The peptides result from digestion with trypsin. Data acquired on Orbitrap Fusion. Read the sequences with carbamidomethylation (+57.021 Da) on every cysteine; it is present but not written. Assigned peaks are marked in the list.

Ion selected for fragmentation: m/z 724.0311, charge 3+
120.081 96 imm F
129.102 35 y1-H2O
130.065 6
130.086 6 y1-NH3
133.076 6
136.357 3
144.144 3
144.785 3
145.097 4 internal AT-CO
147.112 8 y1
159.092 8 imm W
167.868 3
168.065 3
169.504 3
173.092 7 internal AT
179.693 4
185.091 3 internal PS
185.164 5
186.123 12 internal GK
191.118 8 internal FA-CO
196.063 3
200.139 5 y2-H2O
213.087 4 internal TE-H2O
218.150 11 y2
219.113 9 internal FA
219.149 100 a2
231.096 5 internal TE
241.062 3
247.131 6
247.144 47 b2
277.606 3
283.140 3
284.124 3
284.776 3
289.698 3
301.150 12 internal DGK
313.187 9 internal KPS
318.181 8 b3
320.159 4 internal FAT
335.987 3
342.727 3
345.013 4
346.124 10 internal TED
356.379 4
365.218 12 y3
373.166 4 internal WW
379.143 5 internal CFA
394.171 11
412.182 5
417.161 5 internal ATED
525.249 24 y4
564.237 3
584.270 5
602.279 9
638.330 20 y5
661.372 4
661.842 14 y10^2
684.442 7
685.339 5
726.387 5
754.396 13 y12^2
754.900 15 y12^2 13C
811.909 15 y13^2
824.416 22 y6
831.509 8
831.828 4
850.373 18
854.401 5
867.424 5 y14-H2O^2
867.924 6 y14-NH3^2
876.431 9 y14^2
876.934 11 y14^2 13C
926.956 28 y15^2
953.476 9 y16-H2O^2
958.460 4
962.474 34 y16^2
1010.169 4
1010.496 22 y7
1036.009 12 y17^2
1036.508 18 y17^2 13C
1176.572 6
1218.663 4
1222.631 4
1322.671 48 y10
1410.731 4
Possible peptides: {"VFATEDGKPSKWWLCFAK": "near certain, 99%"}
Mods: only the fixed ones
Molecular formula: C103H148N24O26S
Theoretical neutral mass: 2169.0717 Da
Share of listed intensity explained: 79%
Backbone bonds with an ion: 14 of 17
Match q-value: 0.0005
Observed mass: 2169.071 Da
Residues whose order the peaks leave open: G7-K8, P9-K11